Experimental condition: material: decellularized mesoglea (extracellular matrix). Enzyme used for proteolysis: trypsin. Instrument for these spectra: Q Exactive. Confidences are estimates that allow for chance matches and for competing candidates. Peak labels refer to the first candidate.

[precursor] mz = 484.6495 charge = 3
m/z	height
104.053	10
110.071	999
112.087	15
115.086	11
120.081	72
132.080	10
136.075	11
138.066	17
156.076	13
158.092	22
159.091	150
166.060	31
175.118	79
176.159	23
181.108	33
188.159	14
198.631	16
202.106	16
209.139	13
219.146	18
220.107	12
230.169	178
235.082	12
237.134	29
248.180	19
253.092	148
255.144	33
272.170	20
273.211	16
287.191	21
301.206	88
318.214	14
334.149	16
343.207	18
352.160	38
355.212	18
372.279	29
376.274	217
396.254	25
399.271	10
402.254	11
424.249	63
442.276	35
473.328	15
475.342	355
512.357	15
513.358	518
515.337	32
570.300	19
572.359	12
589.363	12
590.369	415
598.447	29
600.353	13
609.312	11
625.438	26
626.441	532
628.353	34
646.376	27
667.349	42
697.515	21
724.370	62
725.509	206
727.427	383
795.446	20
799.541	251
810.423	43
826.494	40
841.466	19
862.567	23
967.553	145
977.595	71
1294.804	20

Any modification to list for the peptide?
Yes: a TMT 6/10/11-plex tag on the N-terminus and a TMT 6/10/11-plex tag on K9.

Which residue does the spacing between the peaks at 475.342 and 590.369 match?
The difference is 115.027, which corresponds to aspartate (D), residue mass 115.027.

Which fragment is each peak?
376.274  y1
475.342  y2
590.369  y3
727.427  y4
826.494  y5
301.206  b1
513.358  b3
626.441  b4
725.509  b5
862.567  b6
977.595  b7
572.359  y3-H2O
355.212  y4-H2O++
273.211  a1
372.279  a2
598.447  a4
697.515  a5
209.139  internal-VH-CO
237.134  internal-VH
253.092  internal-HD
352.160  internal-VHD
110.071  immonium H
230.169  cleaved tag

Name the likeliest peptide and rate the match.
(+229.16)-AVILVHDVK(+229.16), confident, 99%